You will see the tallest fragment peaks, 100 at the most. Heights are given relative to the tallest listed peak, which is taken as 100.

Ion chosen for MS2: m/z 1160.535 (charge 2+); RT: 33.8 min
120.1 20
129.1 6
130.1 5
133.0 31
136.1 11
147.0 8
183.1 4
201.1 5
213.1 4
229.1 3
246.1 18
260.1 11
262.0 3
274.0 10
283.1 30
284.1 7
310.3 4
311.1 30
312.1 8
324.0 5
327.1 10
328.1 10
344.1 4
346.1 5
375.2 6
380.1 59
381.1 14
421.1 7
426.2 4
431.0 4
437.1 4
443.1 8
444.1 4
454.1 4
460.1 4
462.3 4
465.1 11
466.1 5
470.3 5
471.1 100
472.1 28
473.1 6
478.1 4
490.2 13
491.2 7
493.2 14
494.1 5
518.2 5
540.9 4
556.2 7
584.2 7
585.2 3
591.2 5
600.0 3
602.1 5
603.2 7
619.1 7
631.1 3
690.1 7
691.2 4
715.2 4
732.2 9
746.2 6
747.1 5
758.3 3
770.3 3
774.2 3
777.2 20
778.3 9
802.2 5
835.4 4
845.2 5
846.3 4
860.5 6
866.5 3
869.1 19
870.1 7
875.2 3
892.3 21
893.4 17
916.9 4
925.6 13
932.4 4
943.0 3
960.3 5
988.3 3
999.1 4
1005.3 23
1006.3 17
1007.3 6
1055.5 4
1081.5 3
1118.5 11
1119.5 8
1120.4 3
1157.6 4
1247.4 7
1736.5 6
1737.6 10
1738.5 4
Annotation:
- 147.0: y1
- 260.1: y2
- 375.2: y3
- 490.2: y4
- 603.2: y5
- 690.1: y6
- 777.2: y7
- 1118.5: y10
- 869.1: y15^2+
- 925.6: y16^2+
- 311.1: b2
- 471.1: b3
- 584.2: b4
- 988.3: y9-NH3
- 283.1: a2
- 443.1: a3
- 556.2: a4
- 892.3: y8 or b7-H2O
- 1005.3: y9 or y17^2+
- 136.1: imm. Y
- 691.2: y6 isotope
- 1119.5: y10 isotope
Candidate: FYC[Carbamidomethyl]LPDNYEIIDSSLDDIK (prob. 99%)
PTMs: carbamidomethylation on C3; Calculated mass: 2319.0617 Da; Protein: Ubiquitin carboxyl-terminal hydrolase 39 (Usp39, Q9VWP1); Species: Drosophila melanogaster; Observed mass: 2319.055 Da

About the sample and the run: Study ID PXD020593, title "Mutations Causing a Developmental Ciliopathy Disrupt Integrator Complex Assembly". Species listed for the study: Drosophila melanogaster and Homo sapiens. Sample details: strain: S2. The digestion used trypsin. Instrument: Orbitrap Fusion. Low-resolution MS/MS; allow 0.5 m/z on fragment masses.